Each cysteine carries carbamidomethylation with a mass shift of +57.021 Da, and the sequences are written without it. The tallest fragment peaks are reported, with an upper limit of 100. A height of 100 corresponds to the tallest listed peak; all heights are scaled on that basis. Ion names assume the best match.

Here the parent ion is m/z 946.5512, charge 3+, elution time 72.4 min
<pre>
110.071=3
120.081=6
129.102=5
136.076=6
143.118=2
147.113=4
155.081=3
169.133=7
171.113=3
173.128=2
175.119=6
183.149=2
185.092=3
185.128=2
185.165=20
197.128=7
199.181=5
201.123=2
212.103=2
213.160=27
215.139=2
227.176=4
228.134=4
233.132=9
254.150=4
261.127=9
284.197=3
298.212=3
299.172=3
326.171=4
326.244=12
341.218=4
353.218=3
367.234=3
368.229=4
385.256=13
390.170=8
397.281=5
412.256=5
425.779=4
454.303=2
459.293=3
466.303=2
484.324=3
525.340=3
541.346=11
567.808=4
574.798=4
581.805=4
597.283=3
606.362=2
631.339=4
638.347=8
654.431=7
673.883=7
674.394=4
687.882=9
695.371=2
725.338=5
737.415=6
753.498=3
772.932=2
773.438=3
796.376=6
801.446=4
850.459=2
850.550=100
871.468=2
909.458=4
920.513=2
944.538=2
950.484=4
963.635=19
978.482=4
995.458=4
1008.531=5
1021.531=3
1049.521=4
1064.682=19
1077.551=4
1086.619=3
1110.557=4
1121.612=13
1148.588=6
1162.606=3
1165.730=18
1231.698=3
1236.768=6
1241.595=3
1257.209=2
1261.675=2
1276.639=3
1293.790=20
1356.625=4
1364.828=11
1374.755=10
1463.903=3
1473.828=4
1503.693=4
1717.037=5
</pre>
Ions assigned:
ion	m/z
y1 +R	175.119
y3 +PI	385.256
y4 +V	484.324
y5 +G	541.346
y6 +I	654.431
y7 +V	753.498
y8 +P	850.550
y8²⁺	425.779
y9 +L	963.635
y10 +T	1064.682
y11 +T	1165.730
y12 +A	1236.768
y13 +G	1293.790
y14 +A	1364.828
y15 +V	1463.903
y18 +PGV	1717.037
b2 +VI	213.160
b3 +I	326.244
b4 +A	397.281
b5 +G	454.303
b6 +A	525.340
b10	871.468
b11 +H	1008.531
b12 +L	1121.612
b14²⁺ +PG	638.347
b15 +V	1374.755
b15²⁺	687.882
b16 +V	1473.828
b16²⁺	737.415
b17²⁺ +A	772.932
b18²⁺ +G	801.446
y3-NH3	368.229
a2	185.165
int. VA-CO	143.118
int. PG	155.081
int. PV-CO	169.133
int. VA	171.113
int. IA	185.128
int. PV	197.128
int. II-CO	199.181
int. TL	215.139
int. II	227.176
int. VAG	228.134
int. PGV	254.150
int. IIA	298.212
int. VAGA	299.172
int. PGVV	353.218
int. LPGV	367.234
int. PVIGV	466.303
imm. H	110.071
b17²⁺ iso1	773.438
Plausible peptides:
- VIIAGAGM(ox)AAHLPGVVAGATTLPVIGVPIR [almost certain, 99%]
Backbone bonds with an ion: 23 of 29
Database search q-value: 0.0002
Residues the ladder does not order: V1-I2, G7-A10, P13-G14, P28-I29

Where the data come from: The digest was prepared with trypsin. Acquisition details: instrument Orbitrap Exploris 480, fragmentation HCD.